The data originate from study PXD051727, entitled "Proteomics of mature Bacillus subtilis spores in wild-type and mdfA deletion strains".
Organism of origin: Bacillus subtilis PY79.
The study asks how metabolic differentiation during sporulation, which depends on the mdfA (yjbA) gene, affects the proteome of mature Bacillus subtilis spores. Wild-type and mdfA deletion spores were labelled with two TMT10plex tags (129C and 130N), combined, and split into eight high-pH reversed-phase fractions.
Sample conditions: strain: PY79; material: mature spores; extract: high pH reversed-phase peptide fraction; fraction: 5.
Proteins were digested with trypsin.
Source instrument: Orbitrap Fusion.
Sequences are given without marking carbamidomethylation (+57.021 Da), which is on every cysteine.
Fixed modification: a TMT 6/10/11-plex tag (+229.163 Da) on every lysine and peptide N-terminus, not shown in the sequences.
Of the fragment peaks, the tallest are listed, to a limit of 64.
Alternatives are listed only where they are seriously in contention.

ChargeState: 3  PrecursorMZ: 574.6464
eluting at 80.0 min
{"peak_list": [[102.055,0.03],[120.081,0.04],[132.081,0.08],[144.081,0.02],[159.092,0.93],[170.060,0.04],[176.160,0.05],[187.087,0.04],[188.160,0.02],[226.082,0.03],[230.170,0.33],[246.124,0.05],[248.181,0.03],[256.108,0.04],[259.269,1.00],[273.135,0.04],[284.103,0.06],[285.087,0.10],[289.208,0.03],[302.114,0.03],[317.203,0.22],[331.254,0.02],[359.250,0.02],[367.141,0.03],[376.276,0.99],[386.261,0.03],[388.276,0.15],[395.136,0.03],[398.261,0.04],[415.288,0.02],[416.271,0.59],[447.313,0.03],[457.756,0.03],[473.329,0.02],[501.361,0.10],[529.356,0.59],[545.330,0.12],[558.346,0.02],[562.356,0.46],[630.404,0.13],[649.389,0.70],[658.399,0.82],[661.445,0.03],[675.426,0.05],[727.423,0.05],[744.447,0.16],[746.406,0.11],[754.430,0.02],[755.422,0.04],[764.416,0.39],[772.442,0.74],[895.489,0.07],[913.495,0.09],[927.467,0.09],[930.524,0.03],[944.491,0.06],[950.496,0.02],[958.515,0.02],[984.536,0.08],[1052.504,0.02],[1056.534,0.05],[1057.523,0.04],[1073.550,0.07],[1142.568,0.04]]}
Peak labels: {"imm E": 102.055, "imm W": 159.092, "intact tag": 230.170, "a1": 289.208, "int(WD)": 302.114, "b1": 317.203, "y1-NH3": 359.250, "y1": 376.276, "a2": 388.276, "b2-H2O": 398.261, "b2": 416.271, "a3": 501.361, "b3": 529.356, "y2-NH3": 545.330, "y2": 562.356, "a4": 630.404, "y3": 649.389, "b4": 658.399, "a5": 744.447, "y4-H2O": 746.406, "b5-H2O": 754.430, "b5-NH3": 755.422, "y4": 764.416, "b5": 772.442, "a6": 930.524, "y5": 950.496, "b6": 958.515, "b7": 1073.550, "b8-H2O": 1142.568}
Best match: SVLENWDSWK
Est. probability: 99%
Modifications: only the fixed ones
Formula: C74[13C]8H122N16[15N]2O22
Bonds covered: 9 of 9
Protein's organism: Bacillus subtilis
Neutral mass: 1720.917 Da